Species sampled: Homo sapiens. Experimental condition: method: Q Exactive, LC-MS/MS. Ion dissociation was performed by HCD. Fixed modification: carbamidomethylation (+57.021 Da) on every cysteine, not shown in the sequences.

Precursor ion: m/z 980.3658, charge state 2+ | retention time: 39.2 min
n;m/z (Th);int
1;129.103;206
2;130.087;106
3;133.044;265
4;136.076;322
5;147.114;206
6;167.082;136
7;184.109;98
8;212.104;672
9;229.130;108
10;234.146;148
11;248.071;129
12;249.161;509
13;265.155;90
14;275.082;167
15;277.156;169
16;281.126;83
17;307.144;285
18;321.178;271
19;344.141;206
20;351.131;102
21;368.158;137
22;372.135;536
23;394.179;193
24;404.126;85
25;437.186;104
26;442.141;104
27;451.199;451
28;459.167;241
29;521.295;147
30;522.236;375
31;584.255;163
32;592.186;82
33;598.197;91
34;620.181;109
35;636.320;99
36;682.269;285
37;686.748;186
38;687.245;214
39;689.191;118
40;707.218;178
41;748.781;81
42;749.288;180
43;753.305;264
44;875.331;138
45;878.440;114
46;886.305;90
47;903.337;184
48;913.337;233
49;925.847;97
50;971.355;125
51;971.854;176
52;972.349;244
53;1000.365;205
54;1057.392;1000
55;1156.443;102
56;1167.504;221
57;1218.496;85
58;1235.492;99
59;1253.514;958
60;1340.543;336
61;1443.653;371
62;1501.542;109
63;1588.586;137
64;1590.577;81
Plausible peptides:
1) PN(deam)CSCSPVGSCACAGSCK [99%]
Modified residues: deamidation on N2
Calculated monoisotopic mass: 1958.7049 Da
Explained intensity: 50%
Cleavages seen: 12 of 17
Organism: Homo sapiens
Measured neutral mass: 1958.717 Da
Peaks accounted for: 129.103 = y1-H2O | 130.087 = y1-NH3 | 133.044 = imm C(cam) | 147.114 = y1 | 248.071 = internal CS | 307.144 = y2 | 394.179 = y3 | 442.141 = b4-H2O | 451.199 = y4 | 522.236 = y5 | 592.186 = a5 | 620.181 = b5 | 682.269 = y6 | 707.218 = b6 | 753.305 = y7 | 886.305 = b8-NH3 | 903.337 = b8 | 913.337 = y8 | 971.355 = prec-H2O^2+ | 971.854 = prec-NH3^2+ | 972.349 = prec-NH3^2+ isotope | 1000.365 = y9 | 1057.392 = y10 | 1235.492 = y12-H2O | 1253.514 = y12 | 1340.543 = y13